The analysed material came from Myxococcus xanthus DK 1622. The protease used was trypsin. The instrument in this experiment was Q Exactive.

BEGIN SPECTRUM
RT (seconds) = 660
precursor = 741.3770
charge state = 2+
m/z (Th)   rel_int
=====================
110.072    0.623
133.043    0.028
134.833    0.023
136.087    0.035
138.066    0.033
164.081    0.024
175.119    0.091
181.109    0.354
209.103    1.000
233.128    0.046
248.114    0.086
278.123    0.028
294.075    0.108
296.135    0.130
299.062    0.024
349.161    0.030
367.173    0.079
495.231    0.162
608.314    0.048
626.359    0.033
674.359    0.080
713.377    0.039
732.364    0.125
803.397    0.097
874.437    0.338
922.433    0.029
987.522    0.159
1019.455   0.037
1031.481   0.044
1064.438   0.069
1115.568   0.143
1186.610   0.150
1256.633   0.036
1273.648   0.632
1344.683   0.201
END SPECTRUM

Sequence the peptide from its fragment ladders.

Precursor at m/z 741.3770 and 2+, hence neutral mass 1480.739 Da.

Here is the y series, read from the C-terminus and starting from water plus a proton (19.018):
y1 175.119: +156.101 = R
y 674.359: +499.240 = residues left unassigned
y 803.397: +129.038 = E
y 874.437: +71.040 = A
y 987.522: +113.085 = L/I
y 1115.568: +128.046 = Q
y 1186.610: +71.042 = A
y 1273.648: +87.038 = S
y 1344.683: +71.035 = A
Mass difference, last y ion to MH+: 137.06 = H

Start at 1.007 (a proton) and follow the b series from the N-terminus:
b2 209.103: +208.096 = tentatively A + H, order unknown
b3 296.135: +87.032 = S
b4 367.173: +71.038 = A
b5 495.231: +128.058 = Q
b6 608.314: +113.083 = L/I
b 922.433: +314.119 = tentatively Q + W, order unknown

From b 922.433, y 674.359 and the neutral mass: 114.04 = N
From b 922.433, y 175.119 and the neutral mass: 385.20 = residues left unassigned

Together the steps give HASAQLAEN(385.20 Da)R, with each open stretch written as its mass. Leu and Ile weigh the same, so both are written L.

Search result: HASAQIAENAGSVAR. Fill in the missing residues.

AGSVA accounts for the 385.20 gap (calc. 385.196).
Total: 1480.738 Da calculated, 1480.739 Da from the precursor.

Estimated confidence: 99%
Peak identities: 110.072 = immonium H; 175.119 = y1; 181.109 = a2; 209.103 = b2; 278.123 = b3-H2O; 296.135 = b3; 349.161 = b4-H2O; 367.173 = b4; 495.231 = b5; 608.314 = b6; 674.359 = y7; 732.364 = p-H2O(2+); 803.397 = y8; 874.437 = y9; 922.433 = b9; 987.522 = y10; 1115.568 = y11; 1186.610 = y12; 1256.633 = y13-NH3; 1273.648 = y13; 1344.683 = y14